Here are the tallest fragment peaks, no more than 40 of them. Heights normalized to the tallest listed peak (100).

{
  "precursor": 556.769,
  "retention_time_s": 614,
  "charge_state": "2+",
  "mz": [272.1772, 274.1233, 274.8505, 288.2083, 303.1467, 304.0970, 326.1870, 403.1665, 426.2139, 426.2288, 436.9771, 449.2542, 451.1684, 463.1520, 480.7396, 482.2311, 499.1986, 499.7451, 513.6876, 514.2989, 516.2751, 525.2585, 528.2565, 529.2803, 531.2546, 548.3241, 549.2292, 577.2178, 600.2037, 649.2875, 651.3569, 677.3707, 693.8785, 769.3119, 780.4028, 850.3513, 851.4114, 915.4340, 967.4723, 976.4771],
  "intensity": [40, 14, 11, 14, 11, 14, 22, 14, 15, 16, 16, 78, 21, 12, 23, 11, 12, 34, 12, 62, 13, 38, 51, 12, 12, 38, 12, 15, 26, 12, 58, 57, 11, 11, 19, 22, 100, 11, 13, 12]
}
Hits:
1) GGFC[Propionamide]EVC[Propionamide]KK	very strong
Elemental formula: C47H77N13O14S2; Theoretical neutral mass: 1111.5154 Da; Explained intensity: 41%; Bond coverage: 6 of 8; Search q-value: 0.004; Taxon: Homo sapiens; Neutral mass: 1111.523 Da
Ions assigned: 403.17 [int C[Propionamide]EV] | 426.21 [y(6)^2] | 449.25 [y(3)] | 451.17 [int FC[Propionamide]E] | 499.75 [y(7)^2] | 528.26 [y(8)^2] | 548.32 [y(4)] | 677.37 [y(5)] | 851.41 [y(6)]

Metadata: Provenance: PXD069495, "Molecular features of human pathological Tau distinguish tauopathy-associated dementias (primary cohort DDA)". Source species: Homo sapiens. Sample details: material: cerebral cortex; clinical group: Alzheimer disease; extract: sarkosyl-insoluble fraction. Cleaved with trypsin. Which instrument? timsTOF Pro.